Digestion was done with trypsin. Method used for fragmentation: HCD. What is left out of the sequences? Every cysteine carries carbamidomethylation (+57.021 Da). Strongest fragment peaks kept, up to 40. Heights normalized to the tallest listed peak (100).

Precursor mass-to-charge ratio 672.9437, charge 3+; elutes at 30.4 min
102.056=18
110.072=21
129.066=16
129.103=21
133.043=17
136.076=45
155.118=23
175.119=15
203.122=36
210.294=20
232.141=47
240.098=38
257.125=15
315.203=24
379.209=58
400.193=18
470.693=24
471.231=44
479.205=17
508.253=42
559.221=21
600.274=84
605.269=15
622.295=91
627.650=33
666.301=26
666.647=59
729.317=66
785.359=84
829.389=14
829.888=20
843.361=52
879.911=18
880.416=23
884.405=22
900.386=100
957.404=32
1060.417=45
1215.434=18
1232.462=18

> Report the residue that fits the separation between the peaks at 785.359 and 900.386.
The residue mass of aspartate (D) is 115.027, which matches the gap of 115.027.

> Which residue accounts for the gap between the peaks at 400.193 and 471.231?
The match is alanine (A): gap 71.038, residue mass 71.037.

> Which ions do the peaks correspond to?
y1 (175.12), y2 (232.14), y3 (379.21), y4 (508.25), y5 (622.30), y6 (785.36), y7 (900.39), y8 (1060.42), b3 (400.19), b4 (471.23), b5 (600.27), b6 (729.32), b7 (843.36), b8 (957.40), b8^2 (479.21), b9^2 (559.22), b10 (1232.46), y5-NH3 (605.27), b8-NH3^2 (470.69), b10-NH3 (1215.43), imm E (102.06), imm C(cam) (133.04), imm Y (136.08)

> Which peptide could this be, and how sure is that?
1) RENAEENNCDYNEFGR (confidence 0.99)